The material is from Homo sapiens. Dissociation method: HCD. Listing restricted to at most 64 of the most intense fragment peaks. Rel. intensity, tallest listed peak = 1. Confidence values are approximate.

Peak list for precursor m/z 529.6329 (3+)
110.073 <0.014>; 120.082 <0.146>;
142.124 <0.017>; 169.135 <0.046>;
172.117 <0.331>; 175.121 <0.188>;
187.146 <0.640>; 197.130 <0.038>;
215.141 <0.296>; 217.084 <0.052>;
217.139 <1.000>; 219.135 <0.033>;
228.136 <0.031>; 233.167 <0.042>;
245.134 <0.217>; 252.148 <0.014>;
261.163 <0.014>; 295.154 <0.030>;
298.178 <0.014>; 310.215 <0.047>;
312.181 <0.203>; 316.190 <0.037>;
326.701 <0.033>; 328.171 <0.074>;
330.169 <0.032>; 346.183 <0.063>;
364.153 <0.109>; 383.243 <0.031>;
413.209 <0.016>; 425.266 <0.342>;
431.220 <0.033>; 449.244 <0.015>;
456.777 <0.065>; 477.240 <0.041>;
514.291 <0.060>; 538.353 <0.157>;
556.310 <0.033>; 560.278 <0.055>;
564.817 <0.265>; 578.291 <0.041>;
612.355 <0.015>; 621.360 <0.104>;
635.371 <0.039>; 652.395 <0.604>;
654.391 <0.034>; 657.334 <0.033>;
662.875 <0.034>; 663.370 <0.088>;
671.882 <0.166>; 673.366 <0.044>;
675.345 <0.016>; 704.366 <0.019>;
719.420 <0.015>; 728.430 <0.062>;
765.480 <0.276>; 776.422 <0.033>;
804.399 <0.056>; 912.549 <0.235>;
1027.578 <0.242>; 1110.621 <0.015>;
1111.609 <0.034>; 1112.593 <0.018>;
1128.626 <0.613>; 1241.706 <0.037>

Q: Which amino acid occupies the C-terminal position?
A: R, arginine.

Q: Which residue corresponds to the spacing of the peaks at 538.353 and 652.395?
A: They sit 114.042 apart, and that matches asparagine (N) (residue mass 114.043).

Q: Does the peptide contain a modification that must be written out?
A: No, there is none to report.

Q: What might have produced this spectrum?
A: MLTITDFINILHR
How sure: 99%

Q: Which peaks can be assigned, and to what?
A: a2 217.139, LT-28 internal 187.146, y9 1128.626, y5 652.395, y3 425.266, LT internal 215.141, y6 765.480, y9(2+) 564.817, y8 1027.578, y7 912.549, b2 245.134, y2 312.181, y1 175.121, y11(2+) 671.882, y4 538.353, immonium F 120.082, TDF internal 364.153, y10(2+) 621.360, y11-17(2+) 663.370, b3-18 328.171, y7(2+) 456.777, b3 346.183, y12(2+) 728.430, y8(2+) 514.291, b7-18 804.399, TD internal 217.084, ITDF internal 477.240, y5-17 635.371, LT-18 internal 197.130, TIT internal 316.190, y10 1241.706, y9-17 1111.609, y11-18(2+) 662.875, b6-18 657.334, TITD internal 431.220, y5(2+) 326.701, ITD internal 330.169, IN internal 228.136, y6(2+) 383.243, y2-17 295.154, b6 675.345, y9-18 1110.621, y12-18(2+) 719.420, y10-18(2+) 612.355, immonium H 110.073, TIT-18 internal 298.178, y4-17(2+) 261.163

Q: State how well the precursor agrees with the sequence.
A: Calculated m/z: 529.6290; error: +7.4 ppm.

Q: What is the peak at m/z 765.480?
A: What appears at m/z 765.480 is y6, namely the last 6 residues (INILHR), charge 1+.

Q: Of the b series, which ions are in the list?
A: b2, b3 and b6.